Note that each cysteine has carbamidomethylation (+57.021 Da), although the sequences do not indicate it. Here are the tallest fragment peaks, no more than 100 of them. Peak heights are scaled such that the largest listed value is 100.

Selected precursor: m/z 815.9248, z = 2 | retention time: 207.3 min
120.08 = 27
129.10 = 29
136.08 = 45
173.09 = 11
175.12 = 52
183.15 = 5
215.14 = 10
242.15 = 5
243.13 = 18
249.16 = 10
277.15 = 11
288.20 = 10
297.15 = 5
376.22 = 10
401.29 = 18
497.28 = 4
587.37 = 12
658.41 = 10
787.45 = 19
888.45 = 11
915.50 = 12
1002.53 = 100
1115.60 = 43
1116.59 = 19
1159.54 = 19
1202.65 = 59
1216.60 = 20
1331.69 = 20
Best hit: ADIESLSQEAWILR (99%)
Modifications: none | Molecular formula: C72H115N19O24 | Precursor error: -0.7 ppm | Cleavages seen: 11 of 13 | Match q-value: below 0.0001 | Protein match: Transcriptional regulator, LysR family (PP_1637, Q88MD6) | Organism: Pseudomonas putida | Precursor neutral mass: 1629.835 Da | Order taken from the database: A1-I3
Labelled peaks:
* 175.12 = y1 +R
* 288.20 = y2 +L
* 401.29 = y3 +I
* 587.37 = y4 +W
* 658.41 = y5 +A
* 787.45 = y6 +E
* 915.50 = y7 +Q
* 1002.53 = y8 +S
* 1115.60 = y9 +L
* 1202.65 = y10 +S
* 1331.69 = y11 +E
* 215.14 = int(IE-28)
* 243.13 = int(IE)

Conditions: Sample from Pseudomonas putida KT2440. Conditions of this sample: strain: PaW85 (KT2440 isogenic); material: whole cells; genotype: truA deletion; medium: M9 glucose + casamino acids; time: mid-log phase. Protein digestion was performed with trypsin. The measurements were made on LTQ Orbitrap XL.